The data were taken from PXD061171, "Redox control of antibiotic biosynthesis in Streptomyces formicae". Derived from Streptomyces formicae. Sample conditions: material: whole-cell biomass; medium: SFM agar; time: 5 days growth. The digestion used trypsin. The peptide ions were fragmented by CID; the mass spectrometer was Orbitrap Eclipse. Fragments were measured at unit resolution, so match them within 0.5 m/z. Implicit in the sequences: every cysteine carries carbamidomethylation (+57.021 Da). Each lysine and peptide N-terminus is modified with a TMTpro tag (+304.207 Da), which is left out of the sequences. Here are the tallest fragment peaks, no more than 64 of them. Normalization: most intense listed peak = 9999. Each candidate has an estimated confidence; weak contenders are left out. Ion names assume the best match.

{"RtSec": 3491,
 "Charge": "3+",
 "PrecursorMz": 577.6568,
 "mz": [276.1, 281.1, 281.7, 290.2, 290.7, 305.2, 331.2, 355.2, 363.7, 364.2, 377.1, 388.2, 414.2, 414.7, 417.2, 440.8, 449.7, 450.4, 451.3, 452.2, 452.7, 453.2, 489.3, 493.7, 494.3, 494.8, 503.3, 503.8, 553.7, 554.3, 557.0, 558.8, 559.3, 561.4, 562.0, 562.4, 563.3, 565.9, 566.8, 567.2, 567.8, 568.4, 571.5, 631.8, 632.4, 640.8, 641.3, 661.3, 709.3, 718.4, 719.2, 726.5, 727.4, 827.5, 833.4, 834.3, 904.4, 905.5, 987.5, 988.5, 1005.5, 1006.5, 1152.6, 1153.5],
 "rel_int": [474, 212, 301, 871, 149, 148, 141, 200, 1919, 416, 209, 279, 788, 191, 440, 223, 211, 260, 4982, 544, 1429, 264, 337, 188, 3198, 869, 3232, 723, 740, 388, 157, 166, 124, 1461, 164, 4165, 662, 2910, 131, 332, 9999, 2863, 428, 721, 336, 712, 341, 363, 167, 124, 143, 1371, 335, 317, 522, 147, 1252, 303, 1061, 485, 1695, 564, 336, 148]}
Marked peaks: 567.8 = b8-H2O^2, 451.3 = y1, 562.4 = b2, 503.3 = b7^2, 494.3 = b7-H2O^2, 363.7 = y3^2, 1005.5 = b7, 561.4 = y2-H2O, 452.7 = b6^2, 726.5 = y3, 904.4 = b6, 987.5 = b7-H2O, 290.2 = y2^2, 414.2 = y4^2, 631.8 = b9-H2O^2, 563.3 = b2 isotope, 1006.5 = b7 isotope, 452.2 = y1 isotope, 833.4 = b5, 417.2 = b5^2, 661.3 = b3, 1152.6 = b8, 727.4 = y3 isotope, 827.5 = y4, 905.5 = b6 isotope, 440.8 = y5-H2O^2, 449.7 = y5^2, 1153.5 = b8 isotope, 834.3 = b5 isotope, 718.4 = b4
Top hit: EQVGDATFQK
How sure: confident
Bonds covered: 8 of 9 | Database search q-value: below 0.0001 | From protein: Aminopeptidase N (KY5_1178, A0A291Q3X4) | Taxon: Streptomyces formicae | Residues whose order the peaks leave open: E1-Q2